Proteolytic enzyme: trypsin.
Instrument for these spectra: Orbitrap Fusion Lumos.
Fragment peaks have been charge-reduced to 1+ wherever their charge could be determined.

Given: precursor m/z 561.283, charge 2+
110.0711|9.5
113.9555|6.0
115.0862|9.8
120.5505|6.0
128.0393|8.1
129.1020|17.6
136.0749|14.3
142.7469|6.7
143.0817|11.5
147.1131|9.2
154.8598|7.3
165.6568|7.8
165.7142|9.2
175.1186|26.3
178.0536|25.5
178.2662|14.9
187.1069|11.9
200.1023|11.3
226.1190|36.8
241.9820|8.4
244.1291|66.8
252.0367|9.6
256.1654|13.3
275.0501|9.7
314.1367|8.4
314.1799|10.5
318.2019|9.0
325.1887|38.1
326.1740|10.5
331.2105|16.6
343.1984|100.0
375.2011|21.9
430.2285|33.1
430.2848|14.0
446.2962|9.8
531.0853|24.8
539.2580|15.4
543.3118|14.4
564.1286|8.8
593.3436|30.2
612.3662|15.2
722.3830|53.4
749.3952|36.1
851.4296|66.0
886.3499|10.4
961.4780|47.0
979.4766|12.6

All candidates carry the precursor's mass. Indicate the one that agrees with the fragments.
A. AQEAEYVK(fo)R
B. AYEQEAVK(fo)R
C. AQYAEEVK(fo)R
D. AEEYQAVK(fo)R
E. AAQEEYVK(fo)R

AAQEEYVK(fo)R, option E. Matched b and y ions by option: 6 for A, 3 for B, 4 for C, 3 for D and 8 for E.

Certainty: probable
Fragment assignments:
175.1186,y1+
331.2105,y2+
430.2848,y3+
593.3436,y4+
722.3830,y5+
851.4296,y6+
979.4766,y7+
143.0817,b2+
314.1799,y2-NH3+
961.4780,y7-H2O+
115.0862,a2+
136.0749,Imm-Y